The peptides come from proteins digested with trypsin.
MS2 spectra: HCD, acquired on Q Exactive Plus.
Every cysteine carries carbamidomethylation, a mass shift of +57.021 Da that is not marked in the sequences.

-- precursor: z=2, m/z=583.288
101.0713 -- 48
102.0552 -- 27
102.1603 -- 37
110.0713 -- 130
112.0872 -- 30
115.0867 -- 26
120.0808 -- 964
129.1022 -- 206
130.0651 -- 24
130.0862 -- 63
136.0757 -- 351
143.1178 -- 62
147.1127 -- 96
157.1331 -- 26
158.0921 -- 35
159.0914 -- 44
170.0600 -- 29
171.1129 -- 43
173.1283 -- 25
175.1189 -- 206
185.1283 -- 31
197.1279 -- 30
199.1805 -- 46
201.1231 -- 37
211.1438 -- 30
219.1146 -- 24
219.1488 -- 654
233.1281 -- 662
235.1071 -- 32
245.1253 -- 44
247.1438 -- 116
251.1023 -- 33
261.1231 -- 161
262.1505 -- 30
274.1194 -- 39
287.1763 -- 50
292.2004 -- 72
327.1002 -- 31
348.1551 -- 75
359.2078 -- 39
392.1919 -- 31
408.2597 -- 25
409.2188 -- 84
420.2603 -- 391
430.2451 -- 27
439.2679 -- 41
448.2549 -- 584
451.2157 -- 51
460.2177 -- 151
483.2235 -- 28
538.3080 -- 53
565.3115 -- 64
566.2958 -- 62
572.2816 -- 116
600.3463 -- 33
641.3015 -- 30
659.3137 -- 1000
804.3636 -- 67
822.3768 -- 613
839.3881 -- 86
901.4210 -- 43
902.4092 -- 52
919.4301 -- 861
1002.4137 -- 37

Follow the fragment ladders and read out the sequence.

The precursor ion at m/z 583.288 carries charge 2+, so its neutral mass is 1164.561 Da.

y fragments, read from the C-terminus, starting with one water and one proton (19.018):
y1 175.1189: +156.1011 = R
y2 262.1505: +87.0316 = S
y3 409.2188: +147.0683 = F
y4 572.2816: +163.0628 = Y
y5 659.3137: +87.0321 = S
y6 822.3768: +163.0631 = Y
y7 919.4301: +97.0533 = P
Delta mass, final y ion to intact peptide (MH+): 246.14 = a mass that would fit F + V

These singly charged ions give only part of the sequence: <246.14>PYSYFSR.

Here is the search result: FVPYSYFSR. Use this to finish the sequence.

FV accounts for the 246.14 gap (calc. 246.137).
Total: 1164.560 Da calculated, 1164.561 Da from the precursor.

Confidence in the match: very high, 99%
Annotated peaks: 112.09 imm(R-NH3); 120.08 imm(F); 136.08 imm(Y); 158.09 y1-NH3; 175.12 y1; 197.13 int(VP); 219.15 a2; 233.13 int(PY-CO); 235.11 int(FS); 245.13 y2-NH3; 247.14 b2; 251.10 int(YS); 261.12 int(PY); 262.15 y2; 348.16 int(PYS); 392.19 y3-NH3; 409.22 y3; 451.22 y7-H2O²⁺; 460.22 y7²⁺; 572.28 y4; 641.30 y5-H2O; 659.31 y5; 804.36 y6-H2O; 822.38 y6; 901.42 y7-H2O; 902.41 y7-NH3; 919.43 y7